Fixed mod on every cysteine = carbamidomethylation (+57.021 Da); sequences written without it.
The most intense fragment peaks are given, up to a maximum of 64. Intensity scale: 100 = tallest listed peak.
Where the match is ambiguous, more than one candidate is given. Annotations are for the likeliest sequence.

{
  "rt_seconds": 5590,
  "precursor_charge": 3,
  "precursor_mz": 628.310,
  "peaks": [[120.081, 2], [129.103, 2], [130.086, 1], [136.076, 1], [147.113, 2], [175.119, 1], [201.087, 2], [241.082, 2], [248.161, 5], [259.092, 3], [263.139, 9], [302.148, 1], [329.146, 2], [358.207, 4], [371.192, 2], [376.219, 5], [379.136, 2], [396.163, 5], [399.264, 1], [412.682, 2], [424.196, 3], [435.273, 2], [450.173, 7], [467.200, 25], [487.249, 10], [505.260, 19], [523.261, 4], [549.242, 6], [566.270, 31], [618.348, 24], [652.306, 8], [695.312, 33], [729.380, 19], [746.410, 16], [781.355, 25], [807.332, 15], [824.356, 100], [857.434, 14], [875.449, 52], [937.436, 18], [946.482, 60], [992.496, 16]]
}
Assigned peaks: 129.103 [y1-H2O], 130.086 [y1-NH3], 147.113 [y1], 201.087 [internal-AE], 241.082 [internal-EE-H2O], 248.161 [y2], 259.092 [internal-EE], 329.146 [internal-AEQ], 358.207 [y3-H2O], 371.192 [internal-EQL], 376.219 [y3], 379.136 [b3-NH3], 396.163 [b3], 412.682 [b7^2], 450.173 [b4-NH3], 467.200 [b4], 487.249 [y4-H2O], 505.260 [y4], 549.242 [b5-NH3], 566.270 [b5], 618.348 [y5], 695.312 [b6], 729.380 [y6-NH3], 746.410 [y6], 807.332 [b7-NH3], 824.356 [b7], 857.434 [y7-H2O], 875.449 [y7], 937.436 [b8], 946.482 [y8]
Best match: [Carbamyl]-HSQAVEELAEQLEQTK
Confidence: 85%
Elemental formula: C78H127N23O31; Calculated monoisotopic mass: 1881.9068 Da; Matched intensity: 87%; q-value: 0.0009; Measured neutral mass: 1881.908 Da

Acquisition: The sample was taken from Homo sapiens. Experimental condition: clinical group: ovarian cancer metastasis; extract: ECM enrichment, urea solubilization, trypsin digest. The sample was digested using trypsin. Acquisition was done on Q Exactive.